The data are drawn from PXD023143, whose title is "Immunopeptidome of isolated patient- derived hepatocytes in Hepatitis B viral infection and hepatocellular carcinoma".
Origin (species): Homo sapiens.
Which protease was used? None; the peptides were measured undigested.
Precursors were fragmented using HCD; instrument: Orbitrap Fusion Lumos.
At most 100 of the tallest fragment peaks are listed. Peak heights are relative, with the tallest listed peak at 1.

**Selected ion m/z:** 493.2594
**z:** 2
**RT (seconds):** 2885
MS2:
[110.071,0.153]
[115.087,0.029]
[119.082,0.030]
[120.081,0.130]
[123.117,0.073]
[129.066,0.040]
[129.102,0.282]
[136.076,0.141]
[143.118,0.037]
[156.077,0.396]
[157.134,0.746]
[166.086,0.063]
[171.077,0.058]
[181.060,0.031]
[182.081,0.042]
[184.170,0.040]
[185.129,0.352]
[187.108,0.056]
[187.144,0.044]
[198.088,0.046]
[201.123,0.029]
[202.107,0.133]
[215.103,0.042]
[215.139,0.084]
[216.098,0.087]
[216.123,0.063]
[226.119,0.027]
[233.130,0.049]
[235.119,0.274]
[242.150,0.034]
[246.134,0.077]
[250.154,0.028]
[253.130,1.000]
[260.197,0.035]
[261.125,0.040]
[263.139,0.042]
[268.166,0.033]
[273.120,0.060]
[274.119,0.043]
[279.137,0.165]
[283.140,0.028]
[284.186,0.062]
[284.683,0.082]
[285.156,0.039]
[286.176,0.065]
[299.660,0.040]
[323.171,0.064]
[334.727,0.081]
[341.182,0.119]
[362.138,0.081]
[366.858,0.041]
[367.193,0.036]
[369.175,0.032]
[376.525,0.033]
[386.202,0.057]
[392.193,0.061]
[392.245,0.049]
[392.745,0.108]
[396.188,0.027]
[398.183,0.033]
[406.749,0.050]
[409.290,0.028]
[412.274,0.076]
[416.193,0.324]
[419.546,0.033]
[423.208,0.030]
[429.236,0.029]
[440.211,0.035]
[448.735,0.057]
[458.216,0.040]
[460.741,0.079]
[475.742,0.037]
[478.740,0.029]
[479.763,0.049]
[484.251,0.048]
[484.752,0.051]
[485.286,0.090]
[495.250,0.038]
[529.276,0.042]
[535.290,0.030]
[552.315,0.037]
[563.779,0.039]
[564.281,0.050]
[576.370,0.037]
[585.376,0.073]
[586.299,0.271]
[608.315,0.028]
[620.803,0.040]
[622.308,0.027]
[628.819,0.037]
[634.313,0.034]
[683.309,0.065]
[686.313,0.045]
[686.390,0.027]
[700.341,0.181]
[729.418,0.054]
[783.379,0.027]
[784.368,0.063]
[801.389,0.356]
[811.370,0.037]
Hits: {"ALTNGIYPH": "99%"}
Mods: none
Calculated mass: 984.5029 Da
Share of listed intensity explained: 59%
Bonds covered: 7 of 8
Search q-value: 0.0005
Source protein: Large ribosomal subunit protein eL6 (RPL6, Q02878)
Protein positions: 276-284
Assignments: y(1) (156.077), y(2) (253.130), y(3) (416.193), y(4) (529.276), y(5) (586.299), y(6) (700.341), y(7) (801.389), b(2) (185.129), b(3) (286.176), y(2)-H2O (235.119), y(3)-H2O (398.183), y(6)-NH3 (683.309), y(7)-H2O (783.379), y(7)-NH3 (784.368), y(7)-H2O(2+) (392.193), y(8)-H2O(2+) (448.735), b(3)-H2O (268.166), b(5)-NH3 (440.211), b(6)-H2O (552.315), a(2) (157.134), prec-H2O(2+) (484.251), int. LT-CO (187.144), int. TN-H2O (198.088), int. LT (215.139), int. TN (216.098), int. YP-CO (233.130), int. YP (261.125), int. TNG (273.120), int. NGI (285.156), int. LTNG (386.202), imm H (110.071), imm Y (136.076), prec-H2O(2+) iso1 (484.752)